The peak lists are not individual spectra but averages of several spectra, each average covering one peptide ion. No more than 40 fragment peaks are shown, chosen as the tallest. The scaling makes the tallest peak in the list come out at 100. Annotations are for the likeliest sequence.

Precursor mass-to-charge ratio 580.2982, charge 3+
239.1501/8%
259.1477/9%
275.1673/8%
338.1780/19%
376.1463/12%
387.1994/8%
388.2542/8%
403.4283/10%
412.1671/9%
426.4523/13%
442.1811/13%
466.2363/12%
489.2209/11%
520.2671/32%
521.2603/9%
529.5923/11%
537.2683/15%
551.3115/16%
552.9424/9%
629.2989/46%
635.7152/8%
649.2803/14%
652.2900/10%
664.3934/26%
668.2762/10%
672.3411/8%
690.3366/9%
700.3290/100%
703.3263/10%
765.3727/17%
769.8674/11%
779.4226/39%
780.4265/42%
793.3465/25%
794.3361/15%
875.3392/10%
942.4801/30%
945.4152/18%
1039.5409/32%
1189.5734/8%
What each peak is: y2 (275.1673); b3 (338.1780); internal PYD (376.1463); y3 (388.2542); b5 (466.2363); internal PYDL (489.2209); y8(2+) (520.2671); y4 (551.3115); b6 (629.2989); internal PYDLY (652.2900); y5 (664.3934); a7 (672.3411); b7 (700.3290); internal PYDLYL (765.3727); y13(2+) (769.8674); y6 (779.4226); y7 (942.4801); y8 (1039.5409)
Assignment: TVHAGYAPYDLYLQK
Assignment confidence: secure, 99%
Next best: none close
Mods: none
Elemental formula: C82H119N19O23
Calculated mass: 1737.8726 Da
Bonds covered: 11 of 14
Stretches of unproven order: T1-V2, A4-G5, Q14-K15

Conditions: Species: Zea mays. Precursor fragmentation: CID.